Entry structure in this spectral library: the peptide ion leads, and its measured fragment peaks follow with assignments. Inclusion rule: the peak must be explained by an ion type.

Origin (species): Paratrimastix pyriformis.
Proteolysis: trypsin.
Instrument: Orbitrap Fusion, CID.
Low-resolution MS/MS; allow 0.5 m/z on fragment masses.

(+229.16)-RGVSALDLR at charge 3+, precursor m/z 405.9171
• 175.24;0.021 "y1"
• 288.30;0.536 "y2"
• 464.83;1.000 "b7²⁺"
• 521.38;0.045 "b8²⁺"
Estimated confidence: high

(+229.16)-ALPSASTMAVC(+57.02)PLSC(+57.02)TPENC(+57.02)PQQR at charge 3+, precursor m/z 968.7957
• 414.29;0.205 "b2"
• 514.82;0.164 "y8²⁺"
• 528.25;0.527 "y4"
• 530.52;0.465 "b9²⁺"
• 565.31;0.120 "y9²⁺"
• 579.86;0.504 "b10²⁺"
• 688.53;0.703 "y5"
• 764.84;0.141 "b13²⁺"
• 784.85;0.078 "y13-H2O²⁺"
• 794.22;0.521 "y13²⁺"
• 802.27;0.212 "y6"
• 808.63;0.276 "b14²⁺"
• 874.00;0.440 "y14²⁺"
• 923.69;0.161 "y15²⁺"
• 939.25;0.151 "b16²⁺"
• 988.43;0.222 "b8"
• 1028.44;0.897 "y8"
• 1029.40;0.467 "y8 iso1"
• 1059.56;0.305 "b9"
• 1060.58;0.177 "b9 iso1"
• 1129.53;0.281 "y9"
• 1130.44;0.101 "y9 iso1"
• 1158.69;0.789 "b10"
• 1159.67;0.622 "b10 iso1"
• 1189.49;1.000 "b20²⁺"
• 1289.61;0.125 "y10"
• 1290.60;0.085 "y10 iso1"
• 1318.80;0.603 "b11"
• 1319.69;0.411 "b11 iso1"
• 1365.91;0.083 "b23²⁺"
• 1376.62;0.196 "y11"
• 1377.55;0.084 "y11 iso1"
• 1528.85;0.112 "b13"
• 1529.80;0.102 "b13 iso1"
• 1586.76;0.135 "y13"
• 1747.77;0.079 "a15"
• 1877.03;0.100 "b16"
Estimated confidence: high